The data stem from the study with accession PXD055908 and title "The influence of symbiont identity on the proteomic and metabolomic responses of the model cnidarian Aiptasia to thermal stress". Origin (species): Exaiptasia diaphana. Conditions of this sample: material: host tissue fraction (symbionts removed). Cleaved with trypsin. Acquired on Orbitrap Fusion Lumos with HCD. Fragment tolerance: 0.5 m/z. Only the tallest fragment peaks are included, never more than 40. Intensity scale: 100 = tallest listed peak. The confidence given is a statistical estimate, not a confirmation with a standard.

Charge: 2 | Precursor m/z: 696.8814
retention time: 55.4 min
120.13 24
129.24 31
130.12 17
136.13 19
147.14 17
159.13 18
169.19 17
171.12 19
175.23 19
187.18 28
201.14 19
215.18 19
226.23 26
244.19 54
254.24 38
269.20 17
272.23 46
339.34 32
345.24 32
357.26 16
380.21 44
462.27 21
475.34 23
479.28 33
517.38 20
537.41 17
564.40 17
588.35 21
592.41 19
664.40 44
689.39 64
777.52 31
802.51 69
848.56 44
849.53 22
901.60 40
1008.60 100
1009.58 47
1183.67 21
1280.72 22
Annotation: Imm-F (120.13) | y1-H2O (129.24) | y1 (147.14) | b2 (171.12) | y2-H2O (226.23) | y2 or a3 (244.19) | b3-H2O (254.24) | b3 (272.23) | y3 (345.24) | a4 (357.26) | y5 (517.38) | a6 (588.35) | y6 (664.40) | y7 (777.52) | y8 (848.56) | y8 isotope (849.53) | y9 (1008.60) | y9 isotope (1009.58)
Call: LGTIC[Carbamidomethyl]AIFTATPK
Conf.: firm, 99%
Molecular formula: C63H105N15O18S; Theoretical neutral mass: 1391.7483 Da; Mass error: -0.0 ppm; Backbone bonds with an ion: 9 of 12; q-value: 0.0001; Measured neutral mass: 1391.748 Da; Order not shown by the fragments: L1-G2, T9-A10, T11-P12